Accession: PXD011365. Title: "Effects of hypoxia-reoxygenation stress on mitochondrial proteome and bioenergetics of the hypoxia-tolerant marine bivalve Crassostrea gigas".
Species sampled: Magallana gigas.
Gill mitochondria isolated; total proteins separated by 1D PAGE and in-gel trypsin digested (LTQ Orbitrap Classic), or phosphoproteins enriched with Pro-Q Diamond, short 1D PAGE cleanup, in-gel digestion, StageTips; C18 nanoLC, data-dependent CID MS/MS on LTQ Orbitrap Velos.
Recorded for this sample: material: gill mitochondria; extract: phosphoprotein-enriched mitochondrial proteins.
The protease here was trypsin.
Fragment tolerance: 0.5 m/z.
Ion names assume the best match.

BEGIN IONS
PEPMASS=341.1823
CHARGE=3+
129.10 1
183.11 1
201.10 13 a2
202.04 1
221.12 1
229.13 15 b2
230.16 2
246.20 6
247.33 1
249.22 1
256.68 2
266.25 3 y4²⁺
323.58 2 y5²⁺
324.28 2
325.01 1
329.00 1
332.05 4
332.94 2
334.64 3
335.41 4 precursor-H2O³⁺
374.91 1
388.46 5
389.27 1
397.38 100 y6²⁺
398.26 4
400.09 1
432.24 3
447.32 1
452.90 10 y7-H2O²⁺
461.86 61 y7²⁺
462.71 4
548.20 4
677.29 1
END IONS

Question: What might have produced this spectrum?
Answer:
- VEFDREVK - 99%

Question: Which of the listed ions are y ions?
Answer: y4, y5, y6 and y7.

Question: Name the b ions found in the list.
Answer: b2.

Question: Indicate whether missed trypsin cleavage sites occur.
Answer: 1 altogether: after R5.